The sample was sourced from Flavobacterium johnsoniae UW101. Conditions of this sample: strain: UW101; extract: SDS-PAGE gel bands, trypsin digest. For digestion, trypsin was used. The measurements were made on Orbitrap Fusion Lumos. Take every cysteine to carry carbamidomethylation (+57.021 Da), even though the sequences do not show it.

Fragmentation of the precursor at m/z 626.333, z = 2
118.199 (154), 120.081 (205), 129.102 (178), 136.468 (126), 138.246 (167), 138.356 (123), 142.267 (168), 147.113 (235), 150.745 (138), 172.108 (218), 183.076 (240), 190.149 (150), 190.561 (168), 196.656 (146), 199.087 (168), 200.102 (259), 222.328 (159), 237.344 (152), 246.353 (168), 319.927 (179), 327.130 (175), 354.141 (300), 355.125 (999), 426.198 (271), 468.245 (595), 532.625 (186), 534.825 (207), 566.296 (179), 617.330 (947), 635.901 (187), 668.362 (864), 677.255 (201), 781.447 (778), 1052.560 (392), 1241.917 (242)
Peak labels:
147.11: y1 +K
468.25: y4 +FSS
668.36: y6 +SI
781.45: y7 +I
1052.56: y10 +GDV
200.10: b2 +QA
129.10: y1-H2O
183.08: b2-NH3
354.14: b4-H2O
355.13: b4-NH3
566.30: b6-H2O
172.11: a2
617.33: prec-H2O++
120.08: immonium F
Matches:
- QAGDVISIFSSK [high, 90%]
Modified residues: none | Chemical formula: C55H90N14O19 | Source protein: Hypothetical lipoprotein (Fjoh_2433, A5FH58) | Location: 218-229 | Measured neutral mass: 1250.651 Da